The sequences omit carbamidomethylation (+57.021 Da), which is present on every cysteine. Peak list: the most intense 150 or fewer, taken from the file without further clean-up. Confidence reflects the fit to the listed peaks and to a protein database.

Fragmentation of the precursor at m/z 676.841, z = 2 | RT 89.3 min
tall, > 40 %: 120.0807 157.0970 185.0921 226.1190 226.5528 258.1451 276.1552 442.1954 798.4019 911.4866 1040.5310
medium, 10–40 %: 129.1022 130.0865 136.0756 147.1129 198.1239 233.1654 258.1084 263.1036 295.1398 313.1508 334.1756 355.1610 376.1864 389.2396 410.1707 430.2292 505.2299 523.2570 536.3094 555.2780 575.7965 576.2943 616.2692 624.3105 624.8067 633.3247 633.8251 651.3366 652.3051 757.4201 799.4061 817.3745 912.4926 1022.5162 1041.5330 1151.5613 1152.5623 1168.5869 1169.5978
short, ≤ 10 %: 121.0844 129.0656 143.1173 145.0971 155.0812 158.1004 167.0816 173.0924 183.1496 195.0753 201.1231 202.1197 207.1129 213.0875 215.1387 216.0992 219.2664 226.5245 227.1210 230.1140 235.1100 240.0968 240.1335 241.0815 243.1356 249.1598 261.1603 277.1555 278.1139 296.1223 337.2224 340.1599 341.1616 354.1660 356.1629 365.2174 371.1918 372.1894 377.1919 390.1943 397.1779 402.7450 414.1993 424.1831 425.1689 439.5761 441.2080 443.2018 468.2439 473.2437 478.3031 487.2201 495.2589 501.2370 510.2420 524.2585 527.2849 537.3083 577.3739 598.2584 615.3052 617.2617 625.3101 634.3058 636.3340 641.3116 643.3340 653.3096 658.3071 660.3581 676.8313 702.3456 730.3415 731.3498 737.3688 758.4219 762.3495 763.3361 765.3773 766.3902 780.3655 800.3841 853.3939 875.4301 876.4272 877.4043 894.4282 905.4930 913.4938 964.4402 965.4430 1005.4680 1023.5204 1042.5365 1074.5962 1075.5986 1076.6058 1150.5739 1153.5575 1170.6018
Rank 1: SPQELFDFIEK (99%)
Modified residues: none; Formula: C63H93N13O20; Theoretical neutral mass: 1351.6660 Da; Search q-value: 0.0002; Measured neutral mass: 1351.667 Da; Stretches of unproven order: none
Peak annotations:
120.0807 → imm. F
121.0844 → imm. F M+1
129.1022 → y1-H2O+
130.0865 → y1-NH3+
147.1129 → y1+
157.0970 → a2+
158.1004 → a2+ M+1
167.0816 → b2-H2O+
185.0921 → b2+
198.1239 → int(PQ-CO)
215.1387 → int(EL-CO)
226.1190 → int(PQ)
227.1210 → int(PQ) M+1
230.1140 → int(QE-CO)
233.1654 → int(LF-CO)
235.1100 → int(FD-CO)
240.0968 → int(QE-H2O)
243.1356 → int(EL)
258.1084 → int(QE)
258.1451 → y2-H2O+
261.1603 → int(LF)
263.1036 → int(FD)
276.1552 → y2+
277.1555 → y2+ M+1
295.1398 → b3-H2O+
296.1223 → b3-NH3+
313.1508 → b3+
355.1610 → int(PQE)
356.1629 → int(PQE) M+1
371.1918 → int(QEL)
376.1864 → int(LFD)
377.1919 → int(LFD) M+1
389.2396 → y3+
410.1707 → int(FDF)
414.1993 → a4+
424.1831 → b4-H2O+
425.1689 → b4-NH3+
442.1954 → b4+
443.2018 → b4+ M+1
468.2439 → int(PQEL)
505.2299 → int(ELFD)
523.2570 → int(LFDF)
524.2585 → int(LFDF) M+1
527.2849 → a5+
536.3094 → y4+
537.3083 → y4+ M+1
555.2780 → b5+
575.7965 → y9-H2O++
576.2943 → y9-H2O++ M+1
624.8067 → y10-NH3++
625.3101 → y10-NH3++ M+1
633.3247 → y10++
633.8251 → y10++ M+1
634.3058 → y5-NH3+
651.3366 → y5+
702.3456 → b6+
730.3415 → int(PQELFD)
731.3498 → int(PQELFD) M+1
798.4019 → y6+
799.4061 → y6+ M+1
817.3745 → b7+
911.4866 → y7+
912.4926 → y7+ M+1
913.4938 → y7+ M+2
964.4402 → b8+
965.4430 → b8+ M+1
1022.5162 → y8-H2O+
1023.5204 → y8-H2O+ M+1
1040.5310 → y8+
1041.5330 → y8+ M+1
1042.5365 → y8+ M+2
1150.5739 → y9-H2O+
1151.5613 → y9-NH3+
1152.5623 → y9-NH3+ M+1
1153.5575 → y9-NH3+ M+2
1168.5869 → y9+
1169.5978 → y9+ M+1
1170.6018 → y9+ M+2

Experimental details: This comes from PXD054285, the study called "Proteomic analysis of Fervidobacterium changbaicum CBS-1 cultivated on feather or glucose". Taxon: Fervidobacterium changbaicum. Sample details: strain: CBS-1; genome: CP026721. Peptides were generated by digestion with trypsin. Source instrument: Orbitrap Exploris 480.